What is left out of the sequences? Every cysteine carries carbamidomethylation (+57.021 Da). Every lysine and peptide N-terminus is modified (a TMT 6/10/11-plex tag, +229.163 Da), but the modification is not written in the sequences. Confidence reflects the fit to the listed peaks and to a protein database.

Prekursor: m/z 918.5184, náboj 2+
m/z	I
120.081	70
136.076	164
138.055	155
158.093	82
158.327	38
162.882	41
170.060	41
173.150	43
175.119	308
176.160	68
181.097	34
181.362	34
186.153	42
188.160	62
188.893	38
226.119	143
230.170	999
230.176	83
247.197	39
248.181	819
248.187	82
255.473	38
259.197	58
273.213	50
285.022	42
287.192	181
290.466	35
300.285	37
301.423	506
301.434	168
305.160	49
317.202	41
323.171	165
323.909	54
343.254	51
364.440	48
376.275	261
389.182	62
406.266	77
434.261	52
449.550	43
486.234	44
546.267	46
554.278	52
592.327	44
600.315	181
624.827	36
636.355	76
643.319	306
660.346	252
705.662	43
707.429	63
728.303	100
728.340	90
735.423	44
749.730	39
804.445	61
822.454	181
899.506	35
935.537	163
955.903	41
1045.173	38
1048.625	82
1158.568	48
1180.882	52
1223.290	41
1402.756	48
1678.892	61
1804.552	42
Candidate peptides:
* GFTTVSLLQPPQYR [0.99]
Mods: only the fixed ones | Explained intensity: 47% | Cleavages seen: 9 of 13 | Protein match: SLIT and NTRK-like protein 2 (Slitrk2, Q810C0) | Residues: 50-63 | Taxon: Mus musculus | Measured neutral mass: 1835.022 Da
Peak labels:
imm(F): 120.081
imm(Y): 136.076
y1-NH3: 158.093
y1: 175.119
intact tag: 230.170
a1: 259.197
b1: 287.192
int(QPP): 323.171
int(PQY): 389.182
a2: 406.266
b2: 434.261
int(PPQY): 486.234
y4-NH3: 546.267
y10-NH3 2+: 592.327
b4: 636.355
y5-NH3: 643.319
y5: 660.346
a5: 707.429
b5: 735.423
b6-H2O: 804.445
b6: 822.454
b7: 935.537
b8: 1048.625
y12: 1402.756

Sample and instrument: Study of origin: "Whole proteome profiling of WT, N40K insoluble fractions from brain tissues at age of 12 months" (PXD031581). Species sampled: Mus musculus. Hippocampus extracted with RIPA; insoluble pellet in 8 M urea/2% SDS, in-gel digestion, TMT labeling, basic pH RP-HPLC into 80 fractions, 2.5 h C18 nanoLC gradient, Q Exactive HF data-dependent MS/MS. Conditions of this sample: run type: fraction series; material: hippocampus; time: 12 months of age; extract: RIPA-insoluble fraction (8 M urea, 2% SDS); tmt mix: wild type and N40K transgenic; fraction: 30. Enzyme used for proteolysis: trypsin. Peptides were fragmented with HCD and the spectra were recorded on Q Exactive HF.